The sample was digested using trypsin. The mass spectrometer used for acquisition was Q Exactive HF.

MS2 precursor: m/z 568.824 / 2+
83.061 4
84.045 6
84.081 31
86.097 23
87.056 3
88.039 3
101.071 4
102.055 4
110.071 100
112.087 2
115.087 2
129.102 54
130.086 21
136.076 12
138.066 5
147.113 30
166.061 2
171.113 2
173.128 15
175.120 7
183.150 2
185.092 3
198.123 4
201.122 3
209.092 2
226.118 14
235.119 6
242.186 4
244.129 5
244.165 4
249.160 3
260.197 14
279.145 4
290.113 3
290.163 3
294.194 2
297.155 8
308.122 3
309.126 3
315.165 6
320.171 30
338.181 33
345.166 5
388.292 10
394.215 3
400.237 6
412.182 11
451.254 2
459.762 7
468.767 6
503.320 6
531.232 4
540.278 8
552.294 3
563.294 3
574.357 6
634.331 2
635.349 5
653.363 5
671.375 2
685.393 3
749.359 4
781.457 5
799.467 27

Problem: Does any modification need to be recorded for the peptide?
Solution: Yes. On the peptide: deamidation on N7.

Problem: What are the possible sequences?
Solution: SIHPQAN[+0.9840]KLK
Probability: 99%

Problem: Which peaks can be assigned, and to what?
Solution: immonium H = 110.071 | y1-H2O+ = 129.102 | b3+ = 338.181 | immonium K-NH3 = 84.081 | y1+ = 147.113 | b3-H2O+ = 320.171 | y7+ = 799.467 | immonium L/I = 86.097 | y1-NH3+ = 130.086 | a2+ = 173.128 | y2+ = 260.197 | int PQ = 226.118 | int PQAN[+0.9840] = 412.182 | y3+ = 388.292 | int PQA = 297.155 | int PQAN[+0.9840]K = 540.278 | y5+ = 574.357 | int HP = 235.119 | int AN[+0.9840]K = 315.165 | y4+ = 503.320 | y8++ = 468.767 | immonium Q-NH3 = 84.045 | y7++ = 400.237 | int PQAN[+0.9840]KL = 653.363 | int N[+0.9840]K = 244.129 | b7+ = 749.359 | immonium Q = 101.071 | y2-H2O+ = 242.186 | int PQ-CO = 198.123 | b2+ = 201.122 | b5+ = 563.294 | y6-NH3+ = 685.393 | b6+ = 634.331

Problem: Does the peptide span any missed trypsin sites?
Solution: The count is 1, after K8.

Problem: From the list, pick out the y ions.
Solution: y1, y2, y3, y4, y5, y7 and y8.